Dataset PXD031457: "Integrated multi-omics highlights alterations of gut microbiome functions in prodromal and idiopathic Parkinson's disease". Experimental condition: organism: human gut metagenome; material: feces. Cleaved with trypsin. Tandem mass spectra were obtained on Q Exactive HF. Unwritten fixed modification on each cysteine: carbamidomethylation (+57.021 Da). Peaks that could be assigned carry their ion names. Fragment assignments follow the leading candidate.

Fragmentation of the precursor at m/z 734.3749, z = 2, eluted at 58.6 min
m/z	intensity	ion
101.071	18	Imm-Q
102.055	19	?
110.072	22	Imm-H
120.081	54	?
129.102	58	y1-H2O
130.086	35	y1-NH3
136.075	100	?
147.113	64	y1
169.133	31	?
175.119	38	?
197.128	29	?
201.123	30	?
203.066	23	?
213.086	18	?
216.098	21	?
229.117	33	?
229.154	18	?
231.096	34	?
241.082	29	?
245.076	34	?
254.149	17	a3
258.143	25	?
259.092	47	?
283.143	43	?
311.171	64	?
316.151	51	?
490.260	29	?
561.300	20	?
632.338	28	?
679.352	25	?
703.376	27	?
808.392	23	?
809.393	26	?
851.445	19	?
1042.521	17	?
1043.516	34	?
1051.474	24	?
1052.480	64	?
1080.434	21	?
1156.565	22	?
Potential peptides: {"(pyro)-QAVTNADHTISSIK": "60%", "something else": "40%"}
Likely co-fragmented peptide: SDLVNEEATGQFR (2+, m/z 733.35): 175.119 y1 | 203.066 b2 | 316.151 b3 | 679.352 y6 | 808.392 y7 | 1051.474 y9